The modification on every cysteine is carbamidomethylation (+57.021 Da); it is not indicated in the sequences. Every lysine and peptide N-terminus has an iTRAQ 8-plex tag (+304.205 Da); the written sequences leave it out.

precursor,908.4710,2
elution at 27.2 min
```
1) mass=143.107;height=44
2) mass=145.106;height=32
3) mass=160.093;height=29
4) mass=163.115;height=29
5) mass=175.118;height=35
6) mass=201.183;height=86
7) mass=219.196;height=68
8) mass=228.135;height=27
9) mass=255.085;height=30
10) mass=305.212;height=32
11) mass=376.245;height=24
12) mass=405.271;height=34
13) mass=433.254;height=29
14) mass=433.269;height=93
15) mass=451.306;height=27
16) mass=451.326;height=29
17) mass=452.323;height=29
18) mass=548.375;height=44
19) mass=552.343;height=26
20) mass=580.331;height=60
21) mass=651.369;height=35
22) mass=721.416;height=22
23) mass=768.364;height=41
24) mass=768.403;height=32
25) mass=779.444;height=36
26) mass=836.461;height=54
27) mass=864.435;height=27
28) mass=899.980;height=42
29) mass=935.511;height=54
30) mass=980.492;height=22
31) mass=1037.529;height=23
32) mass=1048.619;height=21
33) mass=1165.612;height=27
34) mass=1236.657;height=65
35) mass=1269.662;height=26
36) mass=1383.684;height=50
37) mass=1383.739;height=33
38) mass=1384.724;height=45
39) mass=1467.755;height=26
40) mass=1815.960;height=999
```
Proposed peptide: QFAQGVIPTTYMR, 99%
Calculated mass: 1814.9656 Da
Explained intensity: 71%
Backbone bonds with an ion: 8 of 12
Assignments: 175.118 [y_1], 305.212 [intact tag], 405.271 [a_1], 433.269 [b_1], 552.343 [a_2], 580.331 [b_2], 651.369 [b_3], 768.364 [y_6], 779.444 [b_4], 836.461 [b_5], 864.435 [y_7-NH3], 899.980 [p-NH3 2+], 935.511 [b_6], 980.492 [y_8], 1037.529 [y_9], 1048.619 [b_7], 1165.612 [y_10], 1236.657 [y_11], 1383.684 [y_12], 1815.960 [p]

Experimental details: Sampled organism(s): Arachis hypogaea. The sample: run type: fraction series; material: shell; extract: high-pH reversed-phase peptide fraction; itraq channels: mixed treatment conditions. The enzyme used for digestion was trypsin. Instrument = TripleTOF 5600.